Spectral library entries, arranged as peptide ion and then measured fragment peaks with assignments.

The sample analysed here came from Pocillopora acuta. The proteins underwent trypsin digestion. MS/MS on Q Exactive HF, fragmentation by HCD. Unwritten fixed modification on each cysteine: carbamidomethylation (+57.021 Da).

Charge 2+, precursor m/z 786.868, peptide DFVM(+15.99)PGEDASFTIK
```
- 110.072, 103
- 120.081, 393 imm F
- 129.102, 617 y1-H2O
- 130.087, 67 y1-NH3
- 136.076, 218
- 147.113, 137 y1
- 166.086, 88
- 173.128, 69
- 175.119, 152
- 185.165, 47
- 187.071, 45
- 187.108, 72
- 199.180, 201
- 200.139, 102
- 201.123, 108
- 215.139, 48
- 216.134, 317
- 227.175, 422
- 228.134, 93
- 229.116, 54
- 235.107, 159 a2
- 242.150, 47
- 243.132, 46
- 247.111, 63
- 251.068, 51
- 260.197, 49 y2
- 263.102, 310 b2
- 272.172, 81
- 315.203, 51
- 326.243, 80
- 344.154, 74
- 362.171, 282 b3
- 579.854, 47
- 582.341, 51
- 588.300, 99
- 650.325, 52
- 657.408, 65
- 666.393, 47
- 733.361, 54
- 797.356, 57
- 815.477, 73
- 820.470, 77
- 841.395, 94
- 846.445, 85
- 910.450, 111 y8
- 917.485, 108
- 918.476, 54
- 967.474, 63 y9
- 975.508, 46
- 981.481, 96
- 1026.561, 91
- 1029.581, 50
- 1030.603, 1000
- 1043.539, 68
- 1064.527, 464 y10
- 1094.583, 60
- 1114.617, 61
- 1147.571, 46 y11-CH4SO
- 1158.691, 56
- 1159.670, 47
- 1211.565, 56 y11
- 1244.667, 46
- 1245.726, 146
- 1344.795, 65
```
P(correct): 0.99